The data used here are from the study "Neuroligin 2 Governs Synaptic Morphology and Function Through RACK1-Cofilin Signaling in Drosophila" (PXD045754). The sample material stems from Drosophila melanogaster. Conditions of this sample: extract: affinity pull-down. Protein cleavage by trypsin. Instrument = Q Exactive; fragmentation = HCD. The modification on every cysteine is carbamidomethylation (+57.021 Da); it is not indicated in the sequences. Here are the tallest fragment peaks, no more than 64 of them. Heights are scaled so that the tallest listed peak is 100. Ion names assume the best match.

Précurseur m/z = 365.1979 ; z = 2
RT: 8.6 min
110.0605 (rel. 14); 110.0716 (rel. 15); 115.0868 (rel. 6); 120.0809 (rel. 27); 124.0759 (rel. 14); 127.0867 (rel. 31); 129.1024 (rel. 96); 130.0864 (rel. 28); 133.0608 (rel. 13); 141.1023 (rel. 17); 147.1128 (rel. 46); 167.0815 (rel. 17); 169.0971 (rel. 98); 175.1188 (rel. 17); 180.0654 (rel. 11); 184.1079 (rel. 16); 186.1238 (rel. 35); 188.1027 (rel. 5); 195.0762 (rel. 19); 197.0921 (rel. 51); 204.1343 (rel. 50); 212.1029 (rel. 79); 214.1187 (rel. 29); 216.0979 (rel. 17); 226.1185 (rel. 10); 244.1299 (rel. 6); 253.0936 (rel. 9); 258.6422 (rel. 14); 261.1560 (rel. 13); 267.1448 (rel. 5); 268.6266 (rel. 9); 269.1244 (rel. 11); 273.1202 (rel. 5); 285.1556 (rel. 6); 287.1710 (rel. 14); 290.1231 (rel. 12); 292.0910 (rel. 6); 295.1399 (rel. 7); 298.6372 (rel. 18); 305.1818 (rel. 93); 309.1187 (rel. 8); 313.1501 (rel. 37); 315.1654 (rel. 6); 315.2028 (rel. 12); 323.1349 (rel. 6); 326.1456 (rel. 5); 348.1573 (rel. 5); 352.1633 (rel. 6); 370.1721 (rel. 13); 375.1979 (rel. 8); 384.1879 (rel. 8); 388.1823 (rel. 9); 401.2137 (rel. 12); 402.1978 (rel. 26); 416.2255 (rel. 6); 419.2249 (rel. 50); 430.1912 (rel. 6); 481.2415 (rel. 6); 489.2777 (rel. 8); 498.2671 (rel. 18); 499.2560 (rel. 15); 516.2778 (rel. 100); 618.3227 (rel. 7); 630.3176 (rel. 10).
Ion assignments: 147.1128 is y1, 204.1343 is y2, 305.1818 is y3, 419.2249 is y4, 516.2778 is y5, 258.6422 is y5(2+), 630.3176 is y6, 214.1187 is b2, 129.1024 is y1-18, 130.0864 is y1-17, 287.1710 is y3-18, 401.2137 is y4-18, 402.1978 is y4-17, 498.2671 is y5-18, 499.2560 is y5-17, 197.0921 is b2-17, 186.1238 is a2, 184.1079 is int(NP-28), 188.1027 is int(NT-28), 212.1029 is int(NP), 216.0979 is int(NT), 273.1202 is int(NTG), 295.1399 is int(PNT-18), 313.1501 is int(PNT), 326.1456 is int(NPN), 370.1721 is int(PNTG)
First choice: VNPNTGK
Reliability: 0.99
PTMs: none
Calculated monoisotopic mass: 728.3817 Da
Precursor error: -0.6 ppm
Bonds covered: 6 of 6
Order not shown by the fragments: none